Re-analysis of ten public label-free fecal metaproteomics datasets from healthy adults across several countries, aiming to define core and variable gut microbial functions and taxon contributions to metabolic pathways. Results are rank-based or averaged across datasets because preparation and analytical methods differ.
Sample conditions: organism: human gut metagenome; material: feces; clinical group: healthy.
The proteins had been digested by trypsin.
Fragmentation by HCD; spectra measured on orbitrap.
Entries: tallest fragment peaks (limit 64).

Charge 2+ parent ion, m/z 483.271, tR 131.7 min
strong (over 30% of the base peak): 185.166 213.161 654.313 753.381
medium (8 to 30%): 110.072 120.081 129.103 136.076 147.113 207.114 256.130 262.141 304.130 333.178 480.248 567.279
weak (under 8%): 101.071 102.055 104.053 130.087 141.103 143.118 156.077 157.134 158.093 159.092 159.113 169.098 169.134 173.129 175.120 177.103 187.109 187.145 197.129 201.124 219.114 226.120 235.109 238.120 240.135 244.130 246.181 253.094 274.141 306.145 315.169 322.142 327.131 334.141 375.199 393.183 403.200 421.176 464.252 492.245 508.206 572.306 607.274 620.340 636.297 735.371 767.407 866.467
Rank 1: VIVSSFADK
Assignment confidence: confident
Modified residues: none; Matched intensity: 80%; Bond coverage: 8 of 8; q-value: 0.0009; Neutral mass: 964.527 Da
Interpreted peaks: y1 +K at 147.113, y2 +D at 262.141, y3 +A at 333.178, y4 +F at 480.248, y5 +S at 567.279, y6 +S at 654.313, y7 +V at 753.381, y8 +I at 866.467, b2 +VI at 213.161, y1-H2O at 129.103, y1-NH3 at 130.087, y2-H2O at 244.130, y3-H2O at 315.169, y6-H2O at 636.297, y7-H2O at 735.371, a2 at 185.166, int VS-CO at 159.113, int VS-H2O at 169.098, int VS at 187.109, int SF-CO at 207.114, int FA at 219.114, int SF at 235.109, int VSS-H2O at 256.130, int VSS at 274.141, int SSF-H2O at 304.130, int SFA at 306.145, int SSF at 322.142, int FAD at 334.141, int SFAD at 421.176, imm. F at 120.081